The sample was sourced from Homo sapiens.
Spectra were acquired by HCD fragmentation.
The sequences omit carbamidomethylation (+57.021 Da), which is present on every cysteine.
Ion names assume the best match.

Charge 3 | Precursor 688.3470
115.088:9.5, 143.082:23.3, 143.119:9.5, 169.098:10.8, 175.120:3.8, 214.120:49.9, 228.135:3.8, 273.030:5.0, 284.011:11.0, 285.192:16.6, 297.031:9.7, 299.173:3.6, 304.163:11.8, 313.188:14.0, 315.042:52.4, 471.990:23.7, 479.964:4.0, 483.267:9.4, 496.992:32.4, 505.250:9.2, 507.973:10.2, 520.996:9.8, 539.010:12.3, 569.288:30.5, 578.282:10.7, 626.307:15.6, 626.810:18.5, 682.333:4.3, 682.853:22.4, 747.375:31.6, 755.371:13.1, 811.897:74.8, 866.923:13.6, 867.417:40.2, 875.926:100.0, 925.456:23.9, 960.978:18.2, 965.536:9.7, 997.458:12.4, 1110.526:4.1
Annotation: {"175.12": "y1+", "304.16": "y2+", "755.37": "y7+", "569.29": "y10++", "626.31": "y11++", "682.85": "y12++", "747.38": "y13++", "811.90": "y14++", "875.93": "y15++", "925.46": "y16++", "960.98": "y17++", "143.08": "b2+", "214.12": "b3+", "313.19": "b4+", "866.92": "y15-H2O++", "867.42": "y15-NH3++", "115.09": "a2+", "285.19": "a4+", "228.14": "internal-VQ", "299.17": "internal-AVQ", "626.81": "y11++ isotope"}
Top candidate: AAAVQEELNPERPPGAEER (confidence 0.99)
PTMs: none | Chemical formula: C86H139N27O32 | Calculated monoisotopic mass: 2062.0079 Da | Matched intensity: 68% | Backbone bonds with an ion: 11 of 18 | Protein match: Protein HEXIM1 (HEXIM1, O94992) | Observed mass: 2062.019 Da | Stretches of unproven order: P10-R12, P13-E17